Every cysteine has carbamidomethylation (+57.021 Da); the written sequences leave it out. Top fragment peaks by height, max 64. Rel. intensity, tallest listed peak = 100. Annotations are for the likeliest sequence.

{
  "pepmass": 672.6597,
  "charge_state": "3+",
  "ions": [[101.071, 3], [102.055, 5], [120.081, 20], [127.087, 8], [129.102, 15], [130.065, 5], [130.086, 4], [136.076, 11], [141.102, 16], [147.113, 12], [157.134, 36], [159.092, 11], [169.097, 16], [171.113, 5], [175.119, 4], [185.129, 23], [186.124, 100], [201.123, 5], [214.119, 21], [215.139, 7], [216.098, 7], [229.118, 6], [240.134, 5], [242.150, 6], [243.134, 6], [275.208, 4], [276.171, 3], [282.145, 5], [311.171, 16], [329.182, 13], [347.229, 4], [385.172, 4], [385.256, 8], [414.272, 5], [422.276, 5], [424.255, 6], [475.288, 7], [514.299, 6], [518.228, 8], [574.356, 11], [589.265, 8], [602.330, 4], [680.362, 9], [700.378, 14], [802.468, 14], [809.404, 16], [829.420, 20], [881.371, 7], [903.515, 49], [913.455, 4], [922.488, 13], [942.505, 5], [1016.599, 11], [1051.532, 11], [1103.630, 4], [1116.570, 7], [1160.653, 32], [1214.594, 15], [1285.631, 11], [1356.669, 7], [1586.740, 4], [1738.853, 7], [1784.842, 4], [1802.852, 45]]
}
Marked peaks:
y1 +K	147.113
y2 +K	275.208
y3 +F	422.276
y5 +EE	680.362
y6 +E	809.404
y7 +I	922.488
y8 +E	1051.532
y9 +Y	1214.594
y10 +A	1285.631
y11 +A	1356.669
y15	1802.852
b2 +NV	214.119
b3 +P	311.171
y1-18	129.102
y1-17	130.086
y13-18	1586.740
y15-64	1738.853
y15-18	1784.842
a2	186.124
int. EI-28	215.139
int. EI	243.134
int. FK	276.171
int. PTTM[+15.9949]A	518.228
int. PTTM[+15.9949]AA	589.265
imm E	102.055
imm F	120.081
imm Y	136.076
Likeliest peptide: NVPTTM[+15.9949]AAYEIEEEFKK
Posterior probability: 99%
Not ruled out: none close
Elemental formula: C89H138N20O31S | Monoisotopic mass: 2014.9558 Da | Precursor error: +0.7 ppm | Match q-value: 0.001 | Residues the ladder does not order: N1-V2, T4-M6

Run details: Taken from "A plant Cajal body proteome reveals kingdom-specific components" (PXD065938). The sample was prepared from Nicotiana benthamiana. Experimental condition: material: leaf; extract: streptavidin-enriched biotinylated proteins; treatment: biotin labelling; method: Q Exactive HF, top7; pooled peak list. Digestion enzyme: trypsin. Fragment peaks have been charge-reduced to 1+ wherever their charge could be determined.